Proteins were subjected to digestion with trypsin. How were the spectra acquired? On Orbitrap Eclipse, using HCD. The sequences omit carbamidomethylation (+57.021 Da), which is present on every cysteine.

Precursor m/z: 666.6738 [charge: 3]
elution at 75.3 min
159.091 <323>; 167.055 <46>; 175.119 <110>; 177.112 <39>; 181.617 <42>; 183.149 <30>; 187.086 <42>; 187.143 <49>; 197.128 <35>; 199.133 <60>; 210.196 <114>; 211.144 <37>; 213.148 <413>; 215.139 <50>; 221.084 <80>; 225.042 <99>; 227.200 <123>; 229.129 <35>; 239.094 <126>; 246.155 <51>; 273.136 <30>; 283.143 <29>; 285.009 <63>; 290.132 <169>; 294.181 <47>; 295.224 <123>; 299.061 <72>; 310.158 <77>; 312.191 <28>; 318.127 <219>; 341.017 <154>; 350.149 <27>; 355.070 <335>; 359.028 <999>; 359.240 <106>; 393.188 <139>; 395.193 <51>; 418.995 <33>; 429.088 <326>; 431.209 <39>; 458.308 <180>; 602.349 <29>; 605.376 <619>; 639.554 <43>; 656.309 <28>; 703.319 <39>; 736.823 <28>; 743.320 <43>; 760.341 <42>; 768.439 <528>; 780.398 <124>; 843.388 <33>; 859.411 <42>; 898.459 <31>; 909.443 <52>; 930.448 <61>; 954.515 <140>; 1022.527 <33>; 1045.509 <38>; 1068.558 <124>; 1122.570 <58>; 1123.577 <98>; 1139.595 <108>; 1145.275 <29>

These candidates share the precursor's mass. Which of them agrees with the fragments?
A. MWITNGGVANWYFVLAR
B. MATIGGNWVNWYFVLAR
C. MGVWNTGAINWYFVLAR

Pick A, MWITNGGVANWYFVLAR.

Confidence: 99%
Annotation:
m/z 159.091: Imm-W
m/z 175.119: y(1)+
m/z 187.143: internal-IT-CO
m/z 197.128: internal-IT-H2O
m/z 215.139: internal-IT
m/z 229.129: y(2)-NH3+
m/z 246.155: y(2)+
m/z 290.132: a(2)+
m/z 318.127: b(2)+
m/z 350.149: internal-WY
m/z 359.240: y(3)+
m/z 431.209: b(3)+
m/z 458.308: y(4)+
m/z 605.376: y(5)+
m/z 703.319: b(6)+
m/z 743.320: b(7)-NH3+
m/z 760.341: b(7)+
m/z 768.439: y(6)+
m/z 859.411: b(8)+
m/z 930.448: b(9)+
m/z 954.515: y(7)+
m/z 1068.558: y(8)+
m/z 1122.570: y(9)-NH3+
m/z 1139.595: y(9)+